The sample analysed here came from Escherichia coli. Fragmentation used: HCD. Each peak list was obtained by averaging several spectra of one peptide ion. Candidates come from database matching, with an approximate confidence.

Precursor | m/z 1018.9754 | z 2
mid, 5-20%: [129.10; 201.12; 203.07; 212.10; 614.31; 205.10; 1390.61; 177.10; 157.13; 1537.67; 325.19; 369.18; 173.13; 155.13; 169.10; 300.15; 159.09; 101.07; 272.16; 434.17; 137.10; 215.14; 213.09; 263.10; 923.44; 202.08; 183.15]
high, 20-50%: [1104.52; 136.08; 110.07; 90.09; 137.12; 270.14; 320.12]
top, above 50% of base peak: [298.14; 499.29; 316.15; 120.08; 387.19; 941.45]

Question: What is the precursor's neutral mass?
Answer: First m/z − 1.00728, then × 2: 2035.936 Da.

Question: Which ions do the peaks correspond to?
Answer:
y(5)	499.29
y(6) +D	614.31
y(9) +PTE	941.45
y(10) +Y	1104.52
y(13) +GND	1390.61
y(14) +F	1537.67
b(2) +DS	203.07
b(3) +L	316.15
b(4) +A	387.19
y(9)-H2O	923.44
b(3)-H2O	298.14
b(4)-H2O	369.18
int. SL-CO	173.13
int. FG-CO	177.10
int. SL	201.12
int. FG	205.10
int. SLA	272.16
int. FGND	434.17
Imm-F	120.08
Imm-Y	136.08

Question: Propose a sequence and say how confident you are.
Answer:
  DSLAIFGNDYPTEDGTGVR(+10), confident, 99%

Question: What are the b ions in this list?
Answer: b2, b3 and b4.

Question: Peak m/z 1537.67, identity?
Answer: The annotation at m/z 1537.67 is y(14), which stands for the last 14 residues (FGNDYPTEDGTGVR), charge 1+.

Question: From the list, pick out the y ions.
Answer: y5, y6, y9, y10, y13 and y14.